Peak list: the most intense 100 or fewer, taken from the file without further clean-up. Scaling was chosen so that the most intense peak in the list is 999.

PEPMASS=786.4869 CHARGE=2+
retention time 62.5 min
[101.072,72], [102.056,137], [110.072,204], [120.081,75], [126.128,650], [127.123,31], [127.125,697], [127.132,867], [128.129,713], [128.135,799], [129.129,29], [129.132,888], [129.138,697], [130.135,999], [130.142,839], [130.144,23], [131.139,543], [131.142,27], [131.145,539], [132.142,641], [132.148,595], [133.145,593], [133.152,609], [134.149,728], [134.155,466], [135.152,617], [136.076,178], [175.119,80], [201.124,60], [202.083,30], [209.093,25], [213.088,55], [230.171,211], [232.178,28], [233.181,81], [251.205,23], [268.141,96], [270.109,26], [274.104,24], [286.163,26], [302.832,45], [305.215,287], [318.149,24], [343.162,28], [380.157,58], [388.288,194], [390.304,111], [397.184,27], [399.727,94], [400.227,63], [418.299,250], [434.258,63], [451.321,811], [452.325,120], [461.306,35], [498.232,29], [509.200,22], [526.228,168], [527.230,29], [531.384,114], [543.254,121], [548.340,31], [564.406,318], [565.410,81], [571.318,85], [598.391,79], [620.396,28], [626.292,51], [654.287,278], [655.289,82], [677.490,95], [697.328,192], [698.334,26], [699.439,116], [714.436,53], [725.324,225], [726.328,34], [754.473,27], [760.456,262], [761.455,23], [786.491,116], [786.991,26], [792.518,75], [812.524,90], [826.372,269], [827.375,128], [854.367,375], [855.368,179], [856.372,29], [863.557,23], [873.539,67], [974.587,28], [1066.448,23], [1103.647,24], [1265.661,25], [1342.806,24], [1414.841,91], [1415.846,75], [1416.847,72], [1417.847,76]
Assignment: [TMTpro]-LINDITFK[TMTpro] (confidence 0.98)
Mods: a TMTpro tag on the N-terminus and a TMTpro tag on K8
Elemental formula: C61[13C]14H124N12[15N]4O19
Calculated mass: 1570.9580 Da
Backbone bonds with an ion: 6 of 7
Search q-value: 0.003
From protein: Apolipoprotein B-100 (Apob, E9Q414)
Species: Mus musculus
Observed mass: 1570.959 Da
Stretches of unproven order: N3-D4
What each peak is: reporter = 130.14, reporter = 129.13, reporter = 127.13, reporter = 130.14, y1 = 451.32, reporter = 128.14, reporter = 134.15, reporter = 128.13, reporter = 129.14, reporter = 127.13, reporter = 126.13, reporter = 132.14, reporter = 135.15, reporter = 133.15, reporter = 132.15, reporter = 133.15, reporter = 131.14, reporter = 131.15, reporter = 134.16, intact tag = 305.22, b4 = 760.46, b1 = 418.30, y1 13C = 452.33, y3 = 699.44, prec^2+ = 786.49, b2 = 531.38, a1 = 390.30, y4 = 812.52, y2 = 598.39, imm F = 120.08, b5 = 873.54, reporter = 127.12, reporter = 129.13, b6 = 974.59, int. IND = 343.16, reporter = 131.14, prec^2+ 13C = 786.99, b7-H2O = 1103.65, reporter = 130.14, b4 13C = 761.46

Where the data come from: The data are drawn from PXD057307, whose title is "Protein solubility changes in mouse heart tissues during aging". The sample was taken from Mus musculus. Experimental condition: material: heart tissue; fraction: 31. Protease for the digest: trypsin. MS instrument: Q Exactive HF | fragmentation: HCD.